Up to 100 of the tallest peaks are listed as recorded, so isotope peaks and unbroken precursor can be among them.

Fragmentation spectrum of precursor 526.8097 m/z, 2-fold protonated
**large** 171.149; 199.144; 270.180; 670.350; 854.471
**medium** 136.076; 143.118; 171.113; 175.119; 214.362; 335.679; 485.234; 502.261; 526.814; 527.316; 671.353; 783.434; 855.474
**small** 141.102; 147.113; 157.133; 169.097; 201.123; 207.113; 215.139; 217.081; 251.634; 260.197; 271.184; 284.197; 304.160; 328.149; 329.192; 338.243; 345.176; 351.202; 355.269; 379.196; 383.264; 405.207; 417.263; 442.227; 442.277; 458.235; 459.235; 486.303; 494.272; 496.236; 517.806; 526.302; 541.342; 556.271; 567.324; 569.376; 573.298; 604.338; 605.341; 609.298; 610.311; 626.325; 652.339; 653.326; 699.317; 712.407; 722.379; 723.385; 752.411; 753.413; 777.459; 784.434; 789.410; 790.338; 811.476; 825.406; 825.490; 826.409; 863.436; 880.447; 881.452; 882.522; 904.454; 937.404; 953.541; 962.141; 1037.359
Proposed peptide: VVALPAPTER (firm)
Chemical formula: C47H81N13O14 | Monoisotopic mass: 1051.6026 Da | Error: +2.1 ppm | Bonds covered: 9 of 9
Matched peaks: 141.102 [PA-CO internal] | 143.118 [VA-CO internal] | 169.097 [PA internal] | 171.113 [VA internal] | 171.149 [a2] | 175.119 [y1] | 199.144 [b2] | 270.180 [b3] | 271.184 [b3 iso1] | 284.197 [VAL internal] | 304.160 [y2] | 328.149 [PTE internal] | 335.679 [y6++] | 355.269 [a4] | 383.264 [b4] | 405.207 [y3] | 485.234 [y4-NH3] | 496.236 [PAPTE internal] | 502.261 [y4] | 517.806 [p-H2O++] | 556.271 [y5-NH3] | 573.298 [y5] | 652.339 [y6-H2O] | 653.326 [y6-NH3] | 670.350 [y6] | 671.353 [y6 iso1] | 783.434 [y7] | 784.434 [y7 iso1] | 854.471 [y8] | 855.474 [y8 iso1] | 953.541 [y9]

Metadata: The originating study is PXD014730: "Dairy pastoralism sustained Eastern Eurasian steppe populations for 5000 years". Conditions of this sample: organism: Homo sapiens (ancient); material: dental calculus; extract: demineralized, SP3 protein extraction. Proteins were subjected to digestion with trypsin. Source instrument: Q Exactive.